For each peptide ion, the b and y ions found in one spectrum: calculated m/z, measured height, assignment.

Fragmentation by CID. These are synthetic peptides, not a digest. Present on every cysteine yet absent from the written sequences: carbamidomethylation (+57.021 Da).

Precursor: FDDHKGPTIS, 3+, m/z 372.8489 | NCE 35
263.103 1 b2
427.722 2 y8++
449.706 8 b8++
485.235 6 y9++
506.248 100 b9++

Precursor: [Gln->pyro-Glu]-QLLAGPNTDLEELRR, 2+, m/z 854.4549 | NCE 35
331.220 2 y2
338.207 10 b3
409.245 5 b4
444.304 10 y3
465.754 2 y7++
466.266 7 b5
516.278 3 y8++
563.319 1 b6
573.347 17 y4
621.826 14 y10++
650.336 26 y11++
677.362 5 b7
685.855 21 y12++
702.389 3 y5
742.397 10 y13++
778.409 9 b8
798.939 17 y14++
815.473 100 y6
893.436 2 b9
930.500 5 y7
1006.520 1 b10
1031.548 2 y8
1242.644 2 y10
1264.606 2 b12
1299.665 2 y11
1533.791 17 b14

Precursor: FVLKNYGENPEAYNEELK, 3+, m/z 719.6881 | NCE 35
244.665 2 b4++
247.144 21 b2
260.197 4 y2
360.228 8 b3
389.239 3 y3
398.198 1 y6++
411.729 2 b7++
476.250 2 b8++
488.323 1 b4
498.238 2 y8++
518.282 8 y4
533.272 7 b9++
546.764 90 y9++
581.798 5 b10++
602.366 29 b5
603.786 36 y10++
632.325 25 y5
646.320 29 b11++
668.307 10 y11++
681.838 13 b12++
696.818 16 y12++
763.370 4 b13++
765.429 19 b6
778.349 43 y13++
795.388 49 y6
820.391 7 b14++
822.451 5 b7
835.371 2 y14++
866.425 47 y7
884.912 5 b15++
899.418 25 y15++
949.434 7 b16++
951.493 16 b8
955.960 100 y16++
995.468 9 y8
1005.976 9 b17++
1065.536 31 b9
1092.521 20 y9
1206.564 2 y10

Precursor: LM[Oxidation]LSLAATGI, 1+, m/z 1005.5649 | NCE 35
290.171 1 y3
374.211 3 b3
432.245 1 y5
461.243 3 b4
545.329 10 y6
574.327 15 b5
632.361 5 y7
645.364 36 b6
716.401 47 b7
745.445 15 y8
817.449 70 b8
874.470 100 b9
892.481 21 y9

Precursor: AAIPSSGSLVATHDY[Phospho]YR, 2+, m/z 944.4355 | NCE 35
581.212 5 y3
652.787 2 y10++
671.336 4 b8
681.298 2 y11++
696.239 4 y4
724.814 3 y12++
768.330 10 y13++
784.420 2 b9
816.856 100 y14++
833.298 8 y5
873.398 12 y15++
883.488 4 b10
908.917 2 y16++
934.345 12 y6
1005.383 19 y7
1055.573 1 b12
1104.451 9 y8
1192.632 2 b13
1217.535 3 y9
1304.567 2 y10
1307.659 4 b14
1361.589 3 y11
1448.621 2 y12
1535.653 2 y13
1632.705 7 y14
1713.752 1 b16

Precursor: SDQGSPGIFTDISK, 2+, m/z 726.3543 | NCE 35
234.145 3 y2
331.125 2 b3
347.229 2 y3
388.146 2 b4
412.232 1 y7++
462.256 4 y4
475.178 20 b5
489.269 2 y9++
532.785 1 y10++
561.295 1 y11++
563.304 7 y5
572.231 1 b6
625.325 17 y12++
629.253 1 b7
682.838 2 y13++
710.372 30 y6
742.337 8 b8
823.456 2 y7
880.477 3 y8
889.405 4 b9
977.530 100 y9
990.453 3 b10
1064.562 8 y10
1105.480 2 b11
1121.584 17 y11
1218.564 6 b12
1305.596 3 b13

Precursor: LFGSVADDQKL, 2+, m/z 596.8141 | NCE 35
260.197 7 y2
261.160 21 b2
309.658 10 y5++
345.177 10 y6++
388.255 14 y3
405.213 7 b4
466.738 3 y9++
503.282 10 y4
504.282 100 b5
531.267 45 b10++
540.272 34 y10++
575.319 24 b6
618.309 17 y5
689.346 52 y6
690.346 31 b7
788.415 17 y7
805.373 17 b8
875.447 7 y8
932.468 69 y9
933.431 52 b9

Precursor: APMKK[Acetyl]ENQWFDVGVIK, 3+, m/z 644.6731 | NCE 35
260.197 5 y2
300.138 3 b3
359.265 1 y3
364.194 1 b6++
389.229 3 y7++
416.287 7 y4
421.215 6 b7++
428.233 2 b4
482.269 7 y8++
485.245 19 b8++
515.355 20 y5
546.298 4 y9++
578.284 34 b9++
598.338 3 b5
603.319 5 y10++
630.382 36 y6
709.332 21 b11++
727.381 10 b6
752.893 2 y12++
758.866 3 b12++
777.451 100 y7
787.377 3 b13++
816.941 14 y13++
836.911 6 b14++
841.424 11 b7
882.461 34 y14++
893.453 4 b15++
930.987 5 y15++
963.530 51 y8
969.482 12 b8
1091.588 3 y9
1155.562 1 b9

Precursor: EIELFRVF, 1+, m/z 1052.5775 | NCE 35
372.177 6 b3
421.256 7 y3
485.261 3 b4
568.324 5 y4
632.329 6 b5
681.408 79 y5
788.430 97 b6
810.451 4 y6
887.499 100 b7
923.535 81 y7

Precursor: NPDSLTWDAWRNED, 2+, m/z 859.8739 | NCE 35
327.130 2 b3
377.130 5 y3
414.162 4 b4
453.191 1 y7++
527.246 13 b5
533.231 39 y4
546.231 1 y8++
596.755 3 y9++
628.294 16 b6
671.812 10 b11++
696.813 2 y11++
719.311 36 y5
728.834 30 b12++
754.326 100 y12++
790.348 26 y6
793.355 65 b13++
802.852 81 y13++
814.373 14 b7
905.375 42 y7
929.400 14 b8
1000.437 11 b9
1091.454 41 y8
1186.516 14 b10
1192.502 39 y9
1305.586 7 y10
1342.617 20 b11
1392.618 18 y11
1456.660 4 b12
1507.645 2 y12